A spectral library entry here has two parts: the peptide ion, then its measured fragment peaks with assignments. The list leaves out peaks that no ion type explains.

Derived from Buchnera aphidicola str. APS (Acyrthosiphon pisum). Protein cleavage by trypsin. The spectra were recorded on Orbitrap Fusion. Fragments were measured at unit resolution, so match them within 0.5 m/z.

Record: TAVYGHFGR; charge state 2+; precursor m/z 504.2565
110.2 ... 17.97 (immonium H)
120.1 ... 17.57 (immonium F)
136.1 ... 100.00 (immonium Y)
145.2 ... 31.76 (a2)
157.1 ... 14.62 (y1-18)
173.1 ... 37.34 (b2)
175.1 ... 24.23 (y1)
244.2 ... 24.43 (a3)
379.2 ... 14.09 (y3)
516.3 ... 14.46 (y4)
573.4 ... 37.11 (y5)
736.4 ... 60.75 (y6)
835.5 ... 25.88 (y7)
Posterior probability: 99%

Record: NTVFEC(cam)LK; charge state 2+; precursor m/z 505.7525
120.1 ... 31.45 (immonium F)
129.1 ... 40.84 (y1-18)
147.2 ... 27.98 (y1)
188.2 ... 34.23 (a2)
216.2 ... 30.00 (b2)
242.2 ... 11.65 (y2-18)
260.2 ... 17.72 (y2)
297.2 ... 14.51 (b3-18)
420.2 ... 35.77 (y3)
549.3 ... 29.81 (y4)
696.4 ... 100.00 (y5)
697.4 ... 22.52 (y5 M+1)
795.4 ... 55.66 (y6)
796.5 ... 13.22 (y6 M+1)
Posterior probability: 99%